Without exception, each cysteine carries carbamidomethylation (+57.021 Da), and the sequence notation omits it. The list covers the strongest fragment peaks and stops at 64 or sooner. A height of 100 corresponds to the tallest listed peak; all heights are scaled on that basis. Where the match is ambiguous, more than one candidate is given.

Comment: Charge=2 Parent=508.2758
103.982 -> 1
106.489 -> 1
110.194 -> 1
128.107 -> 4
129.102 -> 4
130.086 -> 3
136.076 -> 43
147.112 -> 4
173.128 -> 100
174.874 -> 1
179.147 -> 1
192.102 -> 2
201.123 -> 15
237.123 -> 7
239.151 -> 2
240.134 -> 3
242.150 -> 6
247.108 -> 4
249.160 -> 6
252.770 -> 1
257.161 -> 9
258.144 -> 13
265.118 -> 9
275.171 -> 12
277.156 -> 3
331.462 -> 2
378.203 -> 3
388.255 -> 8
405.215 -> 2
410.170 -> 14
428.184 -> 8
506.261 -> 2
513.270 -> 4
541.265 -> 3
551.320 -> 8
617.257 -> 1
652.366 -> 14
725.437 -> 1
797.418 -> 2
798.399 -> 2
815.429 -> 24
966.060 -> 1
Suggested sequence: SLYTYIQK, 0.99
Molecular formula: C48H74N10O14
Monoisotopic mass: 1014.5386 Da
Share of listed intensity explained: 92%
Bonds covered: 6 of 7
Neutral mass: 1014.537 Da
Residues the ladder does not order: S1-L2
Labelled peaks: 147.112 -> y1; 275.171 -> y2; 388.255 -> y3; 551.320 -> y4; 652.366 -> y5; 815.429 -> y6; 201.123 -> b2; 129.102 -> y1-H2O; 130.086 -> y1-NH3; 257.161 -> y2-H2O; 258.144 -> y2-NH3; 797.418 -> y6-H2O; 798.399 -> y6-NH3; 173.128 -> a2; 237.123 -> internal YT-CO; 242.150 -> internal IQ; 247.108 -> internal YT-H2O; 249.160 -> internal LY-CO; 265.118 -> internal YT; 277.156 -> internal LY; 378.203 -> internal LYT; 405.215 -> internal YIQ; 410.170 -> internal YTY-H2O; 428.184 -> internal YTY; 506.261 -> internal TYIQ; 541.265 -> internal LYTY; 136.076 -> imm Y

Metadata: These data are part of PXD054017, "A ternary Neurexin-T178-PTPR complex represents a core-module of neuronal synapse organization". Species listed for the study: Mus musculus and Rattus norvegicus. The proteins had been digested by trypsin.